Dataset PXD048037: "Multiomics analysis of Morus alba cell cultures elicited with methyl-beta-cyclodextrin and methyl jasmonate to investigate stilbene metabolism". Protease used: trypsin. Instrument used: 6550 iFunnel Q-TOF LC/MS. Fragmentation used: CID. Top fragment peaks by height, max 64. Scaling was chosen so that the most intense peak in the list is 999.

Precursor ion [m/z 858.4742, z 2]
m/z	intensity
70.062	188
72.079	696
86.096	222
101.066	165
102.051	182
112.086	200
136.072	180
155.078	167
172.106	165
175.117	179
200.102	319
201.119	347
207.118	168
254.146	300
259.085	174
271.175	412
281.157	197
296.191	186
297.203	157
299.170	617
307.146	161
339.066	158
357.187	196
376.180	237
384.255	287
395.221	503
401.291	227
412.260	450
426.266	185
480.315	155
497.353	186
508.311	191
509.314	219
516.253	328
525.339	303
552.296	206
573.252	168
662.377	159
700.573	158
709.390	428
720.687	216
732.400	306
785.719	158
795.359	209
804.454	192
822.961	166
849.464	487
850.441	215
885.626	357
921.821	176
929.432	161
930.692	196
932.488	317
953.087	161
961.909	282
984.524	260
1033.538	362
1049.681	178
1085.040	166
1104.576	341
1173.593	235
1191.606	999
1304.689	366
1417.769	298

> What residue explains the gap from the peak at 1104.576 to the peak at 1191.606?
Taking the difference yields 87.030, in agreement with serine (S), residue mass 87.032.

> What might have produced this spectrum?
QAVLLSATEAAEMILR, probability 0.99

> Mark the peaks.
1191.61,y11
72.08,immonium V
299.17,b3
395.22,b4-NH3
849.46,p-H2O^2
412.26,b4
709.39,y13^2
271.18,a3
1304.69,y12
1033.54,y9
1104.58,y10
200.10,b2
932.49,y8
732.40,y6
525.34,b5
1417.77,y13
384.26,y3-NH3
984.52,b10
1173.59,y11-H2O
401.29,y3
86.10,immonium L/I
112.09,immonium R-NH3
281.16,b3-H2O
508.31,b5-NH3
175.12,y1
172.11,a2